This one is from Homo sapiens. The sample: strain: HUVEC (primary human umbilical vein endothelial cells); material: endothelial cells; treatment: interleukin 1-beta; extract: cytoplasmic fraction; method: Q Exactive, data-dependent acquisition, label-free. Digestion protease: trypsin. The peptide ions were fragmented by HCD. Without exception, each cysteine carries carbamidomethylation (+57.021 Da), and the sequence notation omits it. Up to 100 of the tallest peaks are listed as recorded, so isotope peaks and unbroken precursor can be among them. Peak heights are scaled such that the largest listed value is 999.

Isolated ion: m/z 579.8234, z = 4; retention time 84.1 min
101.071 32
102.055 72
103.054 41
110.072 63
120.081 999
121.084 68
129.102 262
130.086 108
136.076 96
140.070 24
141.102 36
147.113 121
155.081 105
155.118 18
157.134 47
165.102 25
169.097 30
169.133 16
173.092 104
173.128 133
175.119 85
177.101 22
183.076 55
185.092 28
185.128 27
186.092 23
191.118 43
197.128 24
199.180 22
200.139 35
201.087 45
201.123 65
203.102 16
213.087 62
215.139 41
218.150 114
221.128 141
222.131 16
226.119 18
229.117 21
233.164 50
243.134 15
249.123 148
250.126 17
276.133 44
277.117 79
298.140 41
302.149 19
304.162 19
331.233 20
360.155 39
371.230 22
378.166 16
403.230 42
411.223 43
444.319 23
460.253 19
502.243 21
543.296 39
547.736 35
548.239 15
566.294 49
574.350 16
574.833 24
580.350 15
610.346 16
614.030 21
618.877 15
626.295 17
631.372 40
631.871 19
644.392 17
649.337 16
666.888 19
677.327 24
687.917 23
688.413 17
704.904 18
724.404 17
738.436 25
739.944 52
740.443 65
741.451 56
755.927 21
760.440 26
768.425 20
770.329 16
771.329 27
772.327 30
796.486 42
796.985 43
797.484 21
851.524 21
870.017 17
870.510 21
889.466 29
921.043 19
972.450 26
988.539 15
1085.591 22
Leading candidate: EAFETFINKRPNKPAELIAK
Estimated probability: 0.99
Modified residues: none; Formula: C106H170N28O30; Intensity explained: 51%; Backbone bonds with an ion: 12 of 19; From protein: Cullin-4B (CUL4B, Q13620); Protein's organism: Homo sapiens; Observed mass: 2315.264 Da; Order not fixed by the main ion series: E1-A2, F3-E4, N8-K9, R10-K13, A15-E16
Annotation: 147.113 y1, 218.150 y2, 331.233 y3, 444.319 y4, 644.392 y6, 371.230 y7^2, 618.877 y11^2, 739.944 y13^2, 796.486 y14^2, 870.017 y15^2, 614.030 y16^3, 201.087 b2, 1085.591 b19^2, 129.102 y1-H2O, 130.086 y1-NH3, 200.139 y2-H2O, 201.123 y2-NH3, 851.524 y8-H2O, 183.076 b2-H2O, 102.055 a1, 173.092 a2, 298.140 int PAE, 360.155 int FET-H2O, 378.166 int FET, 411.223 int PAEL, 120.081 imm. F, 121.084 imm. F+i, 740.443 y13^2+i, 796.985 y14^2+i, 797.484 y14^2+2i